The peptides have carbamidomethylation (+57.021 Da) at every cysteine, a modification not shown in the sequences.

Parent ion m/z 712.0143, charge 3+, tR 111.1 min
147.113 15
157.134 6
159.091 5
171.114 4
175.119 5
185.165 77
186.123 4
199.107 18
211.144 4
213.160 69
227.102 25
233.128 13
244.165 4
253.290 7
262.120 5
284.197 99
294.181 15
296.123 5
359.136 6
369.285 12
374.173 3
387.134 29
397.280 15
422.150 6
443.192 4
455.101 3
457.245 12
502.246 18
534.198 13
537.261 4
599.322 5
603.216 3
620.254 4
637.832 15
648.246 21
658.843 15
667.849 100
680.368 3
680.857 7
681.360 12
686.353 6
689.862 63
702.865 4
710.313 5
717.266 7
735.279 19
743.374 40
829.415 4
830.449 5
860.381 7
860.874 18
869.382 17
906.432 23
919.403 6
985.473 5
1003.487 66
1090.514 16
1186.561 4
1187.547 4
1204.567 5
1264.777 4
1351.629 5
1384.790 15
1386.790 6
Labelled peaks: y1 (147.113); y2 (294.181); y3 (457.245); y5 (686.353); y6 (743.374); y7 (906.432); y8 (1003.487); y8(2+) (502.246); y9 (1090.514); y10 (1204.567); y11 (1351.629); y14(2+) (869.382); b2 (213.160); b3 (284.197); b4 (397.280); y8-H2O (985.473); y10-H2O (1186.561); y14-H2O(2+) (860.381); y14-NH3(2+) (860.874); a2 (185.165); a4 (369.285); internal-VA (171.114); internal-PE-CO (199.107); internal-LP (211.144); internal-PE (227.102); internal-FN (262.120); internal-PEC (387.134); internal-CFN (422.150); internal-PECF (534.198); internal-PECFN (648.246); internal-PYGTQY (710.313); internal-PECFNS (735.279)
Candidates, best first: {"IVALPECFNSPYGTQYFK": "99%"}
Modifications: only the fixed ones | Chemical formula: C100H144N22O28S | Calculated mass: 2133.0241 Da | Precursor mass error: -1.4 ppm | Bonds covered: 13 of 17 | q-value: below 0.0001 | Neutral mass: 2133.021 Da | Residues the ladder does not order: I1-V2, P5-C7, T14-Q15

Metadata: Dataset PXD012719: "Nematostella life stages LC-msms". The sample was obtained from Nematostella vectensis. Proteolytic enzyme: trypsin. MS/MS on Q Exactive, fragmentation by HCD.